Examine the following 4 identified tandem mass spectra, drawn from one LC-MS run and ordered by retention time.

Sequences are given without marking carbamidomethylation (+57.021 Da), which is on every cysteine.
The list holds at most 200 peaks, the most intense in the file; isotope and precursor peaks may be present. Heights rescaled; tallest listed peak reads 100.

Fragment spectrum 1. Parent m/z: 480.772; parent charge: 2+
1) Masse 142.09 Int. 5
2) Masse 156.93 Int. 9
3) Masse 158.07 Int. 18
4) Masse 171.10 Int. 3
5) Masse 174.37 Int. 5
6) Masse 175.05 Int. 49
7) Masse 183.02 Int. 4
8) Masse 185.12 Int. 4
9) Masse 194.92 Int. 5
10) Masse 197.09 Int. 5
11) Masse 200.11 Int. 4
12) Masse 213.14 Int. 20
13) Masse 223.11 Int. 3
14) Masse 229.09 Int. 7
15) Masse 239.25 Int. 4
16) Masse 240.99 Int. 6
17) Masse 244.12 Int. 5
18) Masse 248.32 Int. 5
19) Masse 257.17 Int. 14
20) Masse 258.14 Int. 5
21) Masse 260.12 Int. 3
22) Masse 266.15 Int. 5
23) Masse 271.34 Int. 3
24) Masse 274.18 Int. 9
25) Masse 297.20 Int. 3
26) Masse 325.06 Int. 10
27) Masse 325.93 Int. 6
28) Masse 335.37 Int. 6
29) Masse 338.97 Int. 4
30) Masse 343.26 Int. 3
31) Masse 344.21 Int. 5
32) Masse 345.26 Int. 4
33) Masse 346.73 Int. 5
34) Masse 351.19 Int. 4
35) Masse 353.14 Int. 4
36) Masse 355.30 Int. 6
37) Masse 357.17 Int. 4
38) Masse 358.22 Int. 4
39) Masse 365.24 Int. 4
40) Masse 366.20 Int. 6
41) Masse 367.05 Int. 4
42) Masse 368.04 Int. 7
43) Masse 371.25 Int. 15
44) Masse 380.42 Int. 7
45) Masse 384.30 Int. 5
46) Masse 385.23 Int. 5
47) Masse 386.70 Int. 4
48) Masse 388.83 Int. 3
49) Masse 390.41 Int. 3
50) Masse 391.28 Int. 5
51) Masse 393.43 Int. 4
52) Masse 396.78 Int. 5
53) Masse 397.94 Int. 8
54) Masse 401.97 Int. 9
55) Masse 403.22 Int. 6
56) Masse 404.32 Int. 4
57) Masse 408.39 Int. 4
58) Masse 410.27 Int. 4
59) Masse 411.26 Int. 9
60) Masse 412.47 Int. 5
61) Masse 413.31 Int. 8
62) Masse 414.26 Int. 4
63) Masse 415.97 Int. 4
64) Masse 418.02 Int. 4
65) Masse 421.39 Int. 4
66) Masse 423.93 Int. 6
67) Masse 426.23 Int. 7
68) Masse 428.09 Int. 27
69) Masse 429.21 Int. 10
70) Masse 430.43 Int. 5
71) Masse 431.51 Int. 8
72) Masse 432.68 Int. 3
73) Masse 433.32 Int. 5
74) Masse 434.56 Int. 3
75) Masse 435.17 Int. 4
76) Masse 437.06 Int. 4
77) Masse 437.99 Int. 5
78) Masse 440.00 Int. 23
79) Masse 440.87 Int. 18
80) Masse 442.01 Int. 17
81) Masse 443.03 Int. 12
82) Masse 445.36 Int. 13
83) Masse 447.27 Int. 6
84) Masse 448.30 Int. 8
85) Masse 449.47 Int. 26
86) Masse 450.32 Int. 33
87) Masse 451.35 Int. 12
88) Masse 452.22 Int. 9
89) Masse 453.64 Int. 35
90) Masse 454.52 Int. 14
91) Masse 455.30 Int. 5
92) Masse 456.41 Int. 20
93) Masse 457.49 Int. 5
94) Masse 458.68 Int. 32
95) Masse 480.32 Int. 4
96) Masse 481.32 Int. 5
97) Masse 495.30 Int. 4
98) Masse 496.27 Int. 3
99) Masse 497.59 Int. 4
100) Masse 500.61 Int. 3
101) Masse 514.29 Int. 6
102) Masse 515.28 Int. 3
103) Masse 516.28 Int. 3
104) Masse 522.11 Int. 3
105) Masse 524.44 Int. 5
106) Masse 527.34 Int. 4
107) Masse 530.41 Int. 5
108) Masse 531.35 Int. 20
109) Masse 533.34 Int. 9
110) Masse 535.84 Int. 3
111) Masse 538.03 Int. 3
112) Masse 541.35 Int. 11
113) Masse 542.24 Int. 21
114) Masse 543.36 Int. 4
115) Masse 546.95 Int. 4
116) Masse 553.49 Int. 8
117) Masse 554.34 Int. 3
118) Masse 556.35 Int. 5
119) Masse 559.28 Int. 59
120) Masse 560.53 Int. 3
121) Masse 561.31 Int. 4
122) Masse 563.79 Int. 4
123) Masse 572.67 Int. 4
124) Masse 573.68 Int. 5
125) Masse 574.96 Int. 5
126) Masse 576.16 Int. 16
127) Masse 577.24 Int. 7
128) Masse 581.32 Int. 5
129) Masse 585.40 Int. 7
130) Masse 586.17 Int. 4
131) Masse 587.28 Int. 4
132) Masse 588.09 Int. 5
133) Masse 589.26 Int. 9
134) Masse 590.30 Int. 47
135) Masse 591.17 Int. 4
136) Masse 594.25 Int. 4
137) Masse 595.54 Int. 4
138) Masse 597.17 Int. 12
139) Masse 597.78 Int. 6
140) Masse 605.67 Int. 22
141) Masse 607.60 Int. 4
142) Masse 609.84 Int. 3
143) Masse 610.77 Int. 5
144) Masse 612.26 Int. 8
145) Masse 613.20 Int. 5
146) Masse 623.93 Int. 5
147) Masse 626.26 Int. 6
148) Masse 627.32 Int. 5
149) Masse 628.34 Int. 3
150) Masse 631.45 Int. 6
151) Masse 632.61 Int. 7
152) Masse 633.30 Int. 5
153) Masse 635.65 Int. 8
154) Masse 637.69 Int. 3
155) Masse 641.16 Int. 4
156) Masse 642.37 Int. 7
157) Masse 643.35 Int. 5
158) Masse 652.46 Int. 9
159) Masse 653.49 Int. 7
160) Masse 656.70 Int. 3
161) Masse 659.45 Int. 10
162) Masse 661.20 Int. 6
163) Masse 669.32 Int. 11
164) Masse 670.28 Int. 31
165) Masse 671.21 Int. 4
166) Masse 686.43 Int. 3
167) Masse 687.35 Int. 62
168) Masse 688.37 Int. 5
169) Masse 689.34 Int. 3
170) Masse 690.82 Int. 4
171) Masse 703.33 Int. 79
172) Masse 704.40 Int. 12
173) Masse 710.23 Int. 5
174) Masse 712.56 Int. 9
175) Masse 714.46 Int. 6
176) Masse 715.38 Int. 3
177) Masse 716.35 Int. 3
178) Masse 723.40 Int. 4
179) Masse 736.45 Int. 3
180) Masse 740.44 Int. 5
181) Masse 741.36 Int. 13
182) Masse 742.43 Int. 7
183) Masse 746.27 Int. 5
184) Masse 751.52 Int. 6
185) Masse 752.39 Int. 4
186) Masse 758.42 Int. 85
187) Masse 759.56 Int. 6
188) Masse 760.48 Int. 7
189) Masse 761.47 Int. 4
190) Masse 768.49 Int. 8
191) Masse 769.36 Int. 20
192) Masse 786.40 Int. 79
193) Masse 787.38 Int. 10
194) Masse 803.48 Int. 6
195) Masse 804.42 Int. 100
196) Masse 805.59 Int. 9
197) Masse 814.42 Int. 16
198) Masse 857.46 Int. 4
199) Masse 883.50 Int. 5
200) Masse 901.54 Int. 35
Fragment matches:
175.05	y(1) +R
274.18	y(2) +V
533.34	y(4) +MQ
590.30	y(5) +G
703.33	y(6) +L
804.42	y(7) +T
371.25	b(3) +RTL
559.28	b(5) +GM
687.35	b(6) +Q
786.40	b(7) +V
158.07	y(1)-NH3
257.17	y(2)-NH3
410.27	b(4)-H2O
411.26	b(4)-NH3
541.35	b(5)-H2O
542.24	b(5)-NH3
669.32	b(6)-H2O
670.28	b(6)-NH3
768.49	b(7)-H2O
769.36	b(7)-NH3
343.26	a(3)
543.36	b(5)-NH3 M+1
591.17	y(5) M+1
671.21	b(6)-NH3 M+1
688.37	b(6) M+1
704.40	y(6) M+1
805.59	y(7) M+1
Putative peptide: RTLGMQVR (0.99)

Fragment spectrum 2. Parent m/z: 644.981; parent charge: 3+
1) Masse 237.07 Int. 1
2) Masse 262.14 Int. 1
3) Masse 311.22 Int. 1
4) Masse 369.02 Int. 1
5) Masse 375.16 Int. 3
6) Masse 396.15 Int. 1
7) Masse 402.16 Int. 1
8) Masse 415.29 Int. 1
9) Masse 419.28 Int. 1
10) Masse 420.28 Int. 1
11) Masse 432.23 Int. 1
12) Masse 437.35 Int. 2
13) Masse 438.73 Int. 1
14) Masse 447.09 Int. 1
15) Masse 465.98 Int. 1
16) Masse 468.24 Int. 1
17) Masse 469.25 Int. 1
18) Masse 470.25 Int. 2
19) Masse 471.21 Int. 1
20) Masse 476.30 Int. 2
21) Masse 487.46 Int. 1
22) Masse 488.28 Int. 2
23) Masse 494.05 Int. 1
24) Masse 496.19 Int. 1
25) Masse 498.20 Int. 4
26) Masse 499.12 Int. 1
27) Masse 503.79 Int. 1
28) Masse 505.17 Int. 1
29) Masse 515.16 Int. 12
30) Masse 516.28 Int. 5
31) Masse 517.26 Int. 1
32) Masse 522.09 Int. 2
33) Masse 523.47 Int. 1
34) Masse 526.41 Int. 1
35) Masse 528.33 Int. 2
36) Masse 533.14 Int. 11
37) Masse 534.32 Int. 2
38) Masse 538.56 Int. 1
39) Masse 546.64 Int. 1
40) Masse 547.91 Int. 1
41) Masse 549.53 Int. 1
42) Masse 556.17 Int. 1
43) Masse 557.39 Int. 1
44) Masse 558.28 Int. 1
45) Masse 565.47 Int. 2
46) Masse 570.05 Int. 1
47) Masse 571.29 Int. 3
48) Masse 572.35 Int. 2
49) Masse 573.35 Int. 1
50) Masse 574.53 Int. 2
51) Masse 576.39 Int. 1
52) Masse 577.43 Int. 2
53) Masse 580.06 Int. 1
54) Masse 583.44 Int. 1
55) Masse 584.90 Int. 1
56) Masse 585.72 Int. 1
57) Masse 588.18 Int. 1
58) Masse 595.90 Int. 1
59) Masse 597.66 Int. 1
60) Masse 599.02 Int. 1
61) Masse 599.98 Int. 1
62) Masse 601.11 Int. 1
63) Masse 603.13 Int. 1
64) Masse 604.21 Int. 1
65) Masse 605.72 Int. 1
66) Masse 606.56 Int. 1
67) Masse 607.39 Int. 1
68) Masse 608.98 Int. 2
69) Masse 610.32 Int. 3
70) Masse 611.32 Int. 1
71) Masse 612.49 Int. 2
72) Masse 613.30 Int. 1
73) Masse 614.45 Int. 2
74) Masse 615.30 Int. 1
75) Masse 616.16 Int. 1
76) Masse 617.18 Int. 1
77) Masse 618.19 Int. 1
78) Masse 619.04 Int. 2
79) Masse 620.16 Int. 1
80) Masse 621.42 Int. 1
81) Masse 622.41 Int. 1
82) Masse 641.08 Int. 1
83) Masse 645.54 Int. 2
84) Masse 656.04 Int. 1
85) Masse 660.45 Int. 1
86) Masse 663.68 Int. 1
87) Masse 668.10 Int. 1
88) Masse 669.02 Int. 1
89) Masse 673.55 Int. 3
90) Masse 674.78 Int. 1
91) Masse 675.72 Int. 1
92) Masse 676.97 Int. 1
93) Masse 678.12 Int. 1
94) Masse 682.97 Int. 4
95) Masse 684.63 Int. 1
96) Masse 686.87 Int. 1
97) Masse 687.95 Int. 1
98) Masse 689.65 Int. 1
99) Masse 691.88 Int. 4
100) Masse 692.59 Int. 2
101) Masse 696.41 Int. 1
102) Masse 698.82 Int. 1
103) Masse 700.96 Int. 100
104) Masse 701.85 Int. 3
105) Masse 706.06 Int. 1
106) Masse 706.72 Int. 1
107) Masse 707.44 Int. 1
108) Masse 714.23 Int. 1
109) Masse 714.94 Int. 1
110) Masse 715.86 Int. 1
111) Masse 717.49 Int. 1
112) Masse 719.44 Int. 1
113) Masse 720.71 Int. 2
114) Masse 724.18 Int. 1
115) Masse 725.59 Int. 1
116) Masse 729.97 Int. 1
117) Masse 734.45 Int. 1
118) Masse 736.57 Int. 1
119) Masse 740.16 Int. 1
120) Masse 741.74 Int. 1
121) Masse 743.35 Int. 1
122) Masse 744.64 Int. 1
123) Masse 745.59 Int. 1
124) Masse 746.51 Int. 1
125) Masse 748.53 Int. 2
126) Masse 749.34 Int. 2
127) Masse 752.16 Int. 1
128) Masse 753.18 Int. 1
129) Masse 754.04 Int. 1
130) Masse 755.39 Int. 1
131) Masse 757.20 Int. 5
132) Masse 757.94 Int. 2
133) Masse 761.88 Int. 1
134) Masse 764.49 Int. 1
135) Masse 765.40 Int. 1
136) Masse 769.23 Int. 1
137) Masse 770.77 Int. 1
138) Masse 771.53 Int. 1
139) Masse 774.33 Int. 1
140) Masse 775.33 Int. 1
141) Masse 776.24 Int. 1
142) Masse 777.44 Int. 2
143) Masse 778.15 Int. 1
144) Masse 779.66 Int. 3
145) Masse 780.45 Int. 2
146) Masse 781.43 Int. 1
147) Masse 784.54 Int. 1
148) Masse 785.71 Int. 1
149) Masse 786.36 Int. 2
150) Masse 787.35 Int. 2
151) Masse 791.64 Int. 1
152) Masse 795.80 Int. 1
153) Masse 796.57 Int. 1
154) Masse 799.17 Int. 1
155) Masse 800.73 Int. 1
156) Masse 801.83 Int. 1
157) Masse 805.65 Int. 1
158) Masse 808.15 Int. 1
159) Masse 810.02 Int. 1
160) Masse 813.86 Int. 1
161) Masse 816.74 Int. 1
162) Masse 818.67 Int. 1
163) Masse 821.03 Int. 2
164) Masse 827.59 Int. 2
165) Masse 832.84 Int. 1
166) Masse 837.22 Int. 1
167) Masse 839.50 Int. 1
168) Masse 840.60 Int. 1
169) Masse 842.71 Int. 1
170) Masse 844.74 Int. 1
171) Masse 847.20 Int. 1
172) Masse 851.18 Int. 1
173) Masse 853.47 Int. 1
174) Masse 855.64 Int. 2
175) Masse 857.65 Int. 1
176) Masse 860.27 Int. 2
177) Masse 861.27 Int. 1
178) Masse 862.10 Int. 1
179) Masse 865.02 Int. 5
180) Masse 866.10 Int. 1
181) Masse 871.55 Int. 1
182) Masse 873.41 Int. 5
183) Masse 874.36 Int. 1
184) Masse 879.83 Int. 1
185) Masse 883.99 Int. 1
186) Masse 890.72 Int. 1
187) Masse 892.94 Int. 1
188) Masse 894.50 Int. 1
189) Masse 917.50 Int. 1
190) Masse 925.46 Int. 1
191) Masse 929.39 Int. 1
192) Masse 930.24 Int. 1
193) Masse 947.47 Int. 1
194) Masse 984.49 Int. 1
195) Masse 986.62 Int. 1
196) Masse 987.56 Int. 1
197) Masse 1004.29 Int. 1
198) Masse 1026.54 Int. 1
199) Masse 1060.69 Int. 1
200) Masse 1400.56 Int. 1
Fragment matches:
375.16	y(3) +LSR
476.30	y(4) +T
786.36	y(6) +M(ox)Y
873.41	y(7) +S
700.96	y(12) 2+
865.02	y(15) 2+ +NTL
533.14	b(5)
574.53	b(11) 2+
691.88	y(12)-H2O 2+
515.16	b(5)-H2O
565.47	b(11)-H2O 2+
827.59	b(15)-H2O 2+
534.32	b(5) M+1
874.36	y(7) M+1
Putative peptide: GFNTLPSTEISM(ox)YTLSR (0.99)

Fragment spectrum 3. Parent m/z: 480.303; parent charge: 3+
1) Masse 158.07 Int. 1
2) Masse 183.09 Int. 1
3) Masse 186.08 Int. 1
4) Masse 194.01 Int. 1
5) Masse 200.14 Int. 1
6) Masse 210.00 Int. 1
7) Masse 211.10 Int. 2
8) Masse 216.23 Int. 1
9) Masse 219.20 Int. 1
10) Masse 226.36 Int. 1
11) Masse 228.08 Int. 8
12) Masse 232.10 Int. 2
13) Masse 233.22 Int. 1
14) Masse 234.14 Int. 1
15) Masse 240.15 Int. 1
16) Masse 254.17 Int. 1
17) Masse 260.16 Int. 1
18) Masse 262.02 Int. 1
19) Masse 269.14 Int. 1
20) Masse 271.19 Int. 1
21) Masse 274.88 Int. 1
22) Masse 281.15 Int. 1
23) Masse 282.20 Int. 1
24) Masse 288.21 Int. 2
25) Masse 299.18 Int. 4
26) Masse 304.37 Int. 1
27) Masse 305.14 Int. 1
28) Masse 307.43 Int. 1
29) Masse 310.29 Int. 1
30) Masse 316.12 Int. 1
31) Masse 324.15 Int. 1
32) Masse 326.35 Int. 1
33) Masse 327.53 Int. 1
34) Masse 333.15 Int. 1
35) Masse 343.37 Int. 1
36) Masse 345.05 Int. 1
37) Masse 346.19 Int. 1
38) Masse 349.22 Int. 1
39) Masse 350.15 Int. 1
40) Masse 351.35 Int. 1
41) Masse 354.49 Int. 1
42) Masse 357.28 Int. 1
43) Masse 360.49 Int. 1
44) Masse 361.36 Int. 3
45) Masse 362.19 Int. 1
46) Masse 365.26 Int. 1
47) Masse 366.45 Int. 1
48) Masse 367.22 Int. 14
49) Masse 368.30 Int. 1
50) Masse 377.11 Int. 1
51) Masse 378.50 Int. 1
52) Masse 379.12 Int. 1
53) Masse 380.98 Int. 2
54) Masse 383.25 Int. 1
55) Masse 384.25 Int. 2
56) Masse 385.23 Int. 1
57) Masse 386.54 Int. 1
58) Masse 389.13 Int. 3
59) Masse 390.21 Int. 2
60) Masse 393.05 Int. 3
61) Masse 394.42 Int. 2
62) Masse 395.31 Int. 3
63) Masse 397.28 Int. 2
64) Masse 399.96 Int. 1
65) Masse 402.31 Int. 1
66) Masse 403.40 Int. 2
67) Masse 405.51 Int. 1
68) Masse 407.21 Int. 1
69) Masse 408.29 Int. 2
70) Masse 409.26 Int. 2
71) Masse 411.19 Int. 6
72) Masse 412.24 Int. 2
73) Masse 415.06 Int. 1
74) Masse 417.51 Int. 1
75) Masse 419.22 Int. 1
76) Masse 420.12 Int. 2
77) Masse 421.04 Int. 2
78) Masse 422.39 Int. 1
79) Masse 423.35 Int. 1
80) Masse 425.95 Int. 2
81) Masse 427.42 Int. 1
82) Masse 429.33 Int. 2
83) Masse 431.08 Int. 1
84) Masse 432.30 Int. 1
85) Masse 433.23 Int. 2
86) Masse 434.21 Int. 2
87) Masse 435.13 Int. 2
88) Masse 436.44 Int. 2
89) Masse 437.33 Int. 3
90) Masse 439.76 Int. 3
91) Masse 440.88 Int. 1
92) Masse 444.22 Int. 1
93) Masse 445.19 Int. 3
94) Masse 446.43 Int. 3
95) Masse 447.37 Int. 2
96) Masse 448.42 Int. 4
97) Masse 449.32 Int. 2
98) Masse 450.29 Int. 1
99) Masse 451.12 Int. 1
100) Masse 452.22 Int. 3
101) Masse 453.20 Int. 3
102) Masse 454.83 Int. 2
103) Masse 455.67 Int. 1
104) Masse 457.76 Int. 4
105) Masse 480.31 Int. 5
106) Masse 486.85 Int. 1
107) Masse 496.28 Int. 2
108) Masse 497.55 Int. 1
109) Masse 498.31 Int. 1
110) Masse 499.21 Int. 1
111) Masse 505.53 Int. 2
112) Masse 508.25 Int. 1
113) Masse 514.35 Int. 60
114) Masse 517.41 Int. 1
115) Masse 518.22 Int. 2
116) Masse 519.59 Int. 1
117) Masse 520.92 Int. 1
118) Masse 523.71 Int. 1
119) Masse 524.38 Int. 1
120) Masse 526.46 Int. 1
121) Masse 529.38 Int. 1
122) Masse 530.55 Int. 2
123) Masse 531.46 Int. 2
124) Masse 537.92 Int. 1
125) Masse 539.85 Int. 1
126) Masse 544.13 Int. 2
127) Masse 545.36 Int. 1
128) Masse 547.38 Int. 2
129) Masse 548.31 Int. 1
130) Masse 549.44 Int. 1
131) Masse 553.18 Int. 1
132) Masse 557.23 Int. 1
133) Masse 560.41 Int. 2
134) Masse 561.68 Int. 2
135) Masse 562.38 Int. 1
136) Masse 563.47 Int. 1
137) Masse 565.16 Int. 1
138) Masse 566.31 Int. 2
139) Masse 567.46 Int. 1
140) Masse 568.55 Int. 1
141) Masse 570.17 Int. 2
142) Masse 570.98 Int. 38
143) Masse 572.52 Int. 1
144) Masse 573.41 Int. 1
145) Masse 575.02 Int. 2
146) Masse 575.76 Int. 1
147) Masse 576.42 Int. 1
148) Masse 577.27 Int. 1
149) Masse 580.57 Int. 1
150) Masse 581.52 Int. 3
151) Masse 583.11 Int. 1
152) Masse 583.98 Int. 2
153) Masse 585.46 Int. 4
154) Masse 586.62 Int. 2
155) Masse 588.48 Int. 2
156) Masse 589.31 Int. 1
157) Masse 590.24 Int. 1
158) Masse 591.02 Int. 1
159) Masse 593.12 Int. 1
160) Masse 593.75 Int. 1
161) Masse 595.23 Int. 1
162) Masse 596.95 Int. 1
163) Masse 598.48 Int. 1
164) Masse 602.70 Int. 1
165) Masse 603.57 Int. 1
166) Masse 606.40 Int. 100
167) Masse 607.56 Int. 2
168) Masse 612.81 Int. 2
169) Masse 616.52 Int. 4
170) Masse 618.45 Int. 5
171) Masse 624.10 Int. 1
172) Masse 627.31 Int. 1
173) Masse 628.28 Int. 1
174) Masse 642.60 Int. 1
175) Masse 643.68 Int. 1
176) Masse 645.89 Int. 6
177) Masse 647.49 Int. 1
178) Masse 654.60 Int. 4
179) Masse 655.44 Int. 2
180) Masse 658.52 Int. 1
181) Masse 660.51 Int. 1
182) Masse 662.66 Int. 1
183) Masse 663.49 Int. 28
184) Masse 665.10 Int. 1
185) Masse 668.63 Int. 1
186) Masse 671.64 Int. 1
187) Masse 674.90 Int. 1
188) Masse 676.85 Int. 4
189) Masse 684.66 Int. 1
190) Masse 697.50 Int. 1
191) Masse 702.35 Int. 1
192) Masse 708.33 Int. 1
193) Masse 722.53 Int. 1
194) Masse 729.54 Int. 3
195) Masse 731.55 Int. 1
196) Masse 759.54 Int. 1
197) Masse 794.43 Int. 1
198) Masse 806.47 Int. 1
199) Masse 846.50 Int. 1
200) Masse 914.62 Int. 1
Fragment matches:
389.13	y(3) +LEK
616.52	y(5) +VK
729.54	y(6) +I
457.76	y(8) 2+ +GQ
514.35	y(9) 2+ +L
570.98	y(10) 2+ +I
606.40	y(11) 2+ +A
663.49	y(12) 2+ +N
228.08	b(2) +LN
299.18	b(3) +A
211.10	b(2)-NH3
395.31	b(4)-NH3
Putative peptide: LNAILGQIVKLEK (0.99)

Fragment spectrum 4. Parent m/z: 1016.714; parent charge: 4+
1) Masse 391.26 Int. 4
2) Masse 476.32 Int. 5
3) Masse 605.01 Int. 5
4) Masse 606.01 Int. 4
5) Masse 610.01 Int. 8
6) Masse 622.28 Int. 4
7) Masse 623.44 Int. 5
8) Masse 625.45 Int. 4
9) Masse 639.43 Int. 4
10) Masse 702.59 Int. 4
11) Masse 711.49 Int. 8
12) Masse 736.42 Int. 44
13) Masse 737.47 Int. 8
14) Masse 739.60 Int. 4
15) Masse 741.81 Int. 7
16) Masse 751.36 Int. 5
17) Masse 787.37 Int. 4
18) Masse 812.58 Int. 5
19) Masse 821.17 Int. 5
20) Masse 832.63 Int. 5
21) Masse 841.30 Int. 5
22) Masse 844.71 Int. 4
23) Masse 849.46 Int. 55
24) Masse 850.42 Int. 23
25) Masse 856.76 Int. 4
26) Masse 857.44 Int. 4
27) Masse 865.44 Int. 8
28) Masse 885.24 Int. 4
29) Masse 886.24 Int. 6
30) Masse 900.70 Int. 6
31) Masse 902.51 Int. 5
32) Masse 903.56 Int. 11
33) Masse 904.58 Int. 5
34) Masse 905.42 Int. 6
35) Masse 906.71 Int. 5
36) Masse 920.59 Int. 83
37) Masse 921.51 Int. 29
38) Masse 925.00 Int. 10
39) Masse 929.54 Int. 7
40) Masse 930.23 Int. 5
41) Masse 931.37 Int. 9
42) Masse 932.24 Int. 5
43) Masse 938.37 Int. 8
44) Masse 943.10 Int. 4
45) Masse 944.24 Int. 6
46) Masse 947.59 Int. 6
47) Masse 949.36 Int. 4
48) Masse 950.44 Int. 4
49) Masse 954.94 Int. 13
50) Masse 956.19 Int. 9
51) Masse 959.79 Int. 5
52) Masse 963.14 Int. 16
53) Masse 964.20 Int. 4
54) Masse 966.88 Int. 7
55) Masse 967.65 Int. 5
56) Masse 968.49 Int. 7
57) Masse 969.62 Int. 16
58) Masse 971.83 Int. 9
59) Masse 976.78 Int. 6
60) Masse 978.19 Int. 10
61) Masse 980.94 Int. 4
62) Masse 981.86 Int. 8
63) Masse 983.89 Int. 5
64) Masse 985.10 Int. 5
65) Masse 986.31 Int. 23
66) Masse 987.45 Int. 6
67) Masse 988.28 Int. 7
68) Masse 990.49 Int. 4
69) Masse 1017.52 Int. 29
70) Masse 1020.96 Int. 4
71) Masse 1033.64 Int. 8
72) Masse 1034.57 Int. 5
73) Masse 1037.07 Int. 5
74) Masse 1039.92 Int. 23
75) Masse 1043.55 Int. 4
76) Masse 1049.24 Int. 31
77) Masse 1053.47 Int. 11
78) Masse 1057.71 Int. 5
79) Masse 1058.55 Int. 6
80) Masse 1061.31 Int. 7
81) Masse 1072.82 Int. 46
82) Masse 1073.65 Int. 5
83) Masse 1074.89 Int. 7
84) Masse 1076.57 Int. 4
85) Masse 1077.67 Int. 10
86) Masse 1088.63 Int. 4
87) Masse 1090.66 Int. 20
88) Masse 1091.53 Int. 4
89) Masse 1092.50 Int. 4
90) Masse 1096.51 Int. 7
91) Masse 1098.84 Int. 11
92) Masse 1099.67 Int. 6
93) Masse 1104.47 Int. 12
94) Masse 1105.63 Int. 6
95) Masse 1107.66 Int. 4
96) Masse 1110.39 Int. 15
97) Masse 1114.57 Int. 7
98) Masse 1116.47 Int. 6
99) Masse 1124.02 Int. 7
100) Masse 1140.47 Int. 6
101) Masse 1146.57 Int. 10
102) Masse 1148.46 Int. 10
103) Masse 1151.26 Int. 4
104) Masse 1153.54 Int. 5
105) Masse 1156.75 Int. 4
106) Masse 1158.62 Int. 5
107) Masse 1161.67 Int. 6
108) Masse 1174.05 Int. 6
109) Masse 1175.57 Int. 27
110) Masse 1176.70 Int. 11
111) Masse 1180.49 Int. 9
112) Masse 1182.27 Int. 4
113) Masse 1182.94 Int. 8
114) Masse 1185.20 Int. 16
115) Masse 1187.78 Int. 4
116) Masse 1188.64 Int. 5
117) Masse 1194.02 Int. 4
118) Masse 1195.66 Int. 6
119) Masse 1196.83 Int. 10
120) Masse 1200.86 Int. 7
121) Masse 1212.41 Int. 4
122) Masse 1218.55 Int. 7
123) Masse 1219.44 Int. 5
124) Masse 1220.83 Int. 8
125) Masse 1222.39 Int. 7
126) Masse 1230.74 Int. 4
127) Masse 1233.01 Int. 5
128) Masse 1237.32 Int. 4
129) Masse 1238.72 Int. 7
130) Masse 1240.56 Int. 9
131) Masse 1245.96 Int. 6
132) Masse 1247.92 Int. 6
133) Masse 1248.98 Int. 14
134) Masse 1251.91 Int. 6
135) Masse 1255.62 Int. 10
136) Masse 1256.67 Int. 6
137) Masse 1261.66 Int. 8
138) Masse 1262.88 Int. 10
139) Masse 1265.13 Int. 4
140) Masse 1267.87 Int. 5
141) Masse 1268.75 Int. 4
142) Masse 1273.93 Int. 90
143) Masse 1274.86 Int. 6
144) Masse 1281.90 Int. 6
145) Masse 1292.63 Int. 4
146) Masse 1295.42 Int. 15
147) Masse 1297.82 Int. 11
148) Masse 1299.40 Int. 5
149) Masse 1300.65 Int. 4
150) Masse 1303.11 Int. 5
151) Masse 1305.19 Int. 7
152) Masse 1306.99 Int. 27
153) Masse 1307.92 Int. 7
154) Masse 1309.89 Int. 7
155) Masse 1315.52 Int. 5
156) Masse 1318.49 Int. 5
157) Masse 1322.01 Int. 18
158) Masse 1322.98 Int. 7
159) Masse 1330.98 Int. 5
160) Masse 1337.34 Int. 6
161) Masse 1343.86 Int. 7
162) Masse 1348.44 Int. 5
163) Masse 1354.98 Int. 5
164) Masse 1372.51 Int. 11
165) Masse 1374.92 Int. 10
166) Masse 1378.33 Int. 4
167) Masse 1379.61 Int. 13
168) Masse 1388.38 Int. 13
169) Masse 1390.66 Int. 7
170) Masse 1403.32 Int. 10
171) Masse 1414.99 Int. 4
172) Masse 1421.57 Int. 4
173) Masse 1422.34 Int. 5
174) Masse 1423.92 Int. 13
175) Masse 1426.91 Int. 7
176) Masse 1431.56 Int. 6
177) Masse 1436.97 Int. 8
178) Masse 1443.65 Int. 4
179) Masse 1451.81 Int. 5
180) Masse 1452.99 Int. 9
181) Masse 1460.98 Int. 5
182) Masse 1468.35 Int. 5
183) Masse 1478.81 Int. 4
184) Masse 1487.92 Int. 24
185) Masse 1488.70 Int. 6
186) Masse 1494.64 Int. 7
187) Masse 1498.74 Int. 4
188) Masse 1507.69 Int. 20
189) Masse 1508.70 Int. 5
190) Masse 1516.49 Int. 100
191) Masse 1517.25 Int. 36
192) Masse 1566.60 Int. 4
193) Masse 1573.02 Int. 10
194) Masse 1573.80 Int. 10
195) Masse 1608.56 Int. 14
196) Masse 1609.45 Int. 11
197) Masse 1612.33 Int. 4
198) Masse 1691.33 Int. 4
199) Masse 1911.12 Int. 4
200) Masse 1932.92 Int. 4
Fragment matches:
622.28	y(5)
736.42	y(6) +N
920.59	y(8) +AL
1033.64	y(9) +I
1090.66	y(10) +G
1072.82	y(30) 3+
1076.57	b(10)
1388.38	b(25) 2+
1423.92	b(26) 2+ +A
1487.92	b(28) 2+ +GA
1516.49	b(29) 2+ +G
1573.02	b(30) 2+ +I
902.51	y(8)-H2O
903.56	y(8)-NH3
1058.55	b(10)-H2O
849.46	y(7) or b(8)
1608.56	y(30) 2+ or b(31) 2+
737.47	y(6) M+1
904.58	y(8)-NH3 M+1
921.51	y(8) M+1
1034.57	y(9) M+1
1091.53	y(10) M+1
Putative peptide: GILGYTEDQVLSCDFNSNSHSSTFDAGAGIALNDNFVK (0.90)

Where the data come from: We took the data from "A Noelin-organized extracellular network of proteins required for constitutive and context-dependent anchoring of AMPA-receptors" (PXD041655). Organisms in this study: Mus musculus and Rattus norvegicus. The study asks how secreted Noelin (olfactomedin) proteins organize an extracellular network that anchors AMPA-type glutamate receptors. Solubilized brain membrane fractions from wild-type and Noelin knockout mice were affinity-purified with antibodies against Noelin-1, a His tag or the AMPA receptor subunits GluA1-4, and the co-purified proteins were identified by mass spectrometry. The sample: method: Orbitrap Elite, nanoLC-MS/MS, CID top-10, positive; genotype: wild type; treatment: affinity purification with anti-GluA1-4 antibody mix. Protease: trypsin. Fragmentation method: CID. MS2 resolution: low (0.5 m/z tolerance).